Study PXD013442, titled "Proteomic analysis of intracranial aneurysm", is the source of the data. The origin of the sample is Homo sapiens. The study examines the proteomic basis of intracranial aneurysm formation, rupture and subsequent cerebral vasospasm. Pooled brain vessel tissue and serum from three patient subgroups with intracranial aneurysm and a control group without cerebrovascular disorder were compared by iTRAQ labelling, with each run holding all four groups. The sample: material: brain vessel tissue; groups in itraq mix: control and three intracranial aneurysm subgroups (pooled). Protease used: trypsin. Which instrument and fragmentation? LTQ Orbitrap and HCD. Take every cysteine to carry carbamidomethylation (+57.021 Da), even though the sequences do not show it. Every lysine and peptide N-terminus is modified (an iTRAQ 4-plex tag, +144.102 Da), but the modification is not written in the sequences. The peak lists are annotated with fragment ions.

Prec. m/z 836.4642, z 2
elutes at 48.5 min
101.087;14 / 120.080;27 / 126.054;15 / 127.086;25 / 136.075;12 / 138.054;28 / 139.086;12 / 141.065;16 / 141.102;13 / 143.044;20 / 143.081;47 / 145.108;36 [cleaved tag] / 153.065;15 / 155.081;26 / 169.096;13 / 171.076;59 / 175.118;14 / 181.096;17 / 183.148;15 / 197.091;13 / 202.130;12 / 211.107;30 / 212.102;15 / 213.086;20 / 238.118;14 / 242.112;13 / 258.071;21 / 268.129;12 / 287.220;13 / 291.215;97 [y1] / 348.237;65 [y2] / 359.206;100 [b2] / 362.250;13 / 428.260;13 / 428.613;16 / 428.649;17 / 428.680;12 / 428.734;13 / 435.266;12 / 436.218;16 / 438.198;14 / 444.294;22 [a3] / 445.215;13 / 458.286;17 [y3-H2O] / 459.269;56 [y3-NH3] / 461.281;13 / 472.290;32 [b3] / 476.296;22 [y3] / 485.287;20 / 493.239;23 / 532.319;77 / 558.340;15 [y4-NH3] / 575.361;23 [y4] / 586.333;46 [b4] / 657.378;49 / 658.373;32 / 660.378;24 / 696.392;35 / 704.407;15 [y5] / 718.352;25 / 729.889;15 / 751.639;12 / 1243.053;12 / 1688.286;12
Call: VDINAPDVEVQGK
Match confidence: 99%
Modified residues: only the fixed ones; Theoretical neutral mass: 1670.9083 Da; Precursor error: +3.3 ppm; Matched intensity: 34%; Bonds covered: 8 of 12; Source protein: Neuroblast differentiation-associated protein AHNAK (AHNAK, Q09666); Protein's organism: Homo sapiens; Observed mass: 1670.914 Da; Stretches of unproven order: V1-D2, A5-V8